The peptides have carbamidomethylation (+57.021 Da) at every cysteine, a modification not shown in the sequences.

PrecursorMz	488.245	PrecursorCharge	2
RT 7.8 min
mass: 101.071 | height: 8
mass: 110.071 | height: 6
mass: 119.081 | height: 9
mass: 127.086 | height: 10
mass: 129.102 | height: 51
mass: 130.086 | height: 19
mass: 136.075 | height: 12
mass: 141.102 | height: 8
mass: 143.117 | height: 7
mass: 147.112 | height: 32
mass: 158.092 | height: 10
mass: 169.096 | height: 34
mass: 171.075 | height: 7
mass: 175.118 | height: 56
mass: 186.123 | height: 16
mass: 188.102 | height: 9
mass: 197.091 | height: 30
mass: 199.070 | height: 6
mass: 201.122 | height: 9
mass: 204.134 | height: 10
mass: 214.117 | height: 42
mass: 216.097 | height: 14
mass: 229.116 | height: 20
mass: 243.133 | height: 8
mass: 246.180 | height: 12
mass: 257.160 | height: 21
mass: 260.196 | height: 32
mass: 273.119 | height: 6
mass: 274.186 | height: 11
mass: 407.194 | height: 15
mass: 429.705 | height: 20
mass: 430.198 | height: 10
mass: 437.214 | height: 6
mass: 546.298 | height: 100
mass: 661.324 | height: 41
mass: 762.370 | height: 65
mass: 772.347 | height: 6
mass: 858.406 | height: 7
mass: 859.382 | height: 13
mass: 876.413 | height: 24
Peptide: VNTDGSQVR
Chance of being right: 0.99
Mods: none
Intensity explained: 60%
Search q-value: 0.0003
Neutral mass: 974.475 Da
Residues the ladder does not order: G5-Q7
Annotation: 101.071 imm Q, 158.092 y1-NH3, 175.118 y1, 186.123 a2, 188.102 NT-CO internal, 197.091 b2-NH3, 214.117 b2, 216.097 NT internal, 257.160 y2-NH3, 273.119 GSQ internal, 274.186 y2, 429.705 y8-H2O^2+, 546.298 y5, 661.324 y6, 762.370 y7, 858.406 y8-H2O, 859.382 y8-NH3, 876.413 y8

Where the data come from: Peptides were generated by digestion with trypsin. The mass spectrometer used was Q Exactive HF, with HCD as the fragmentation method.